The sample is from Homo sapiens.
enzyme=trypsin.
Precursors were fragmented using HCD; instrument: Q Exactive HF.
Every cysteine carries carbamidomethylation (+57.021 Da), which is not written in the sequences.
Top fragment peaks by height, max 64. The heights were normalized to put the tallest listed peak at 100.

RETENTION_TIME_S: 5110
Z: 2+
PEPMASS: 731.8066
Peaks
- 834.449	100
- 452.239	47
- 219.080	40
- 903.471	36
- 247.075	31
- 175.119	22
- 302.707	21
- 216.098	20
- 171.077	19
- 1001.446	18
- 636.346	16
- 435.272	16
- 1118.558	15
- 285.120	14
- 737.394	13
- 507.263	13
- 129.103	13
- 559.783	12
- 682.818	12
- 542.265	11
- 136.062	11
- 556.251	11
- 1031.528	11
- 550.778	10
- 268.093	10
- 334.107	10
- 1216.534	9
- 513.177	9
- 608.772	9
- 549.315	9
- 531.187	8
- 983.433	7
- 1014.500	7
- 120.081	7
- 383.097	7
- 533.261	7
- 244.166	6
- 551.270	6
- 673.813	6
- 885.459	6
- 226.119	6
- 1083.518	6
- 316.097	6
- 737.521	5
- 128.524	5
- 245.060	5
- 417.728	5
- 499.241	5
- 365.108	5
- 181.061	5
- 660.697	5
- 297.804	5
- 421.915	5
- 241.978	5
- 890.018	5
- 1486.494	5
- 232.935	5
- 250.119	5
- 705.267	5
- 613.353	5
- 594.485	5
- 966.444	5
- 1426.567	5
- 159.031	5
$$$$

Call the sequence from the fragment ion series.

Taking the precursor at m/z 731.8066 with its charge of 2+, we get a neutral mass of 1461.599 Da.

y series, reading in from the C-terminus, initial value water plus a proton (19.018):
y1 175.119: +156.101 = R
y3 435.272: +260.153 = tentatively F + L/I, order unknown
y4 549.315: +114.043 = N
y5 636.346: +87.031 = S
y6 737.394: +101.048 = T
y7 834.449: +97.055 = P
y8 1001.446: +166.997 = S(+79.97)
y10 1216.534: +215.088 = tentatively N + T, or Q + S, order unknown
Beyond the last y ion, up to the whole peptide (MH+): 246.07 = tentatively D + M, order unknown

We read the b series from the N-terminus, starting from a proton (1.007):
b2 247.075: +246.068 = tentatively D + M, order unknown
b3 334.107: +87.032 = S

b 334.107 plus y 1001.446 differs from the neutral mass plus two protons by 128.06 = Q

That gives <246.068>SQS(ph)PTSN<260.153>R; these steps do not settle the rest.

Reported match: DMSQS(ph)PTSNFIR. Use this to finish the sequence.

- DM: calculated 246.067, observed 246.068
- FI: calculated 260.152, observed 260.153
Its calculated mass is 1461.596 Da, and the precursor gives 1461.599.

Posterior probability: 0.99
Identified fragments:
F immonium	120.081
y1	175.119
internal SQ	216.098
a2	219.080
b2	247.075
b3-18	316.097
b3	334.107
internal SQS(ph)	383.097
y7^2+	417.728
y3	435.272
y8-98^2+	452.239
b5-98	531.187
y4	549.315
y9-18^2+	556.251
y10-98^2+	559.783
y10^2+	608.772
y5	636.346
precursor-98^2+	682.818
y6	737.394
y7	834.449
y8-98	903.471
y8-18	983.433
y8	1001.446
y9-98	1031.528
y10-98	1118.558
y10	1216.534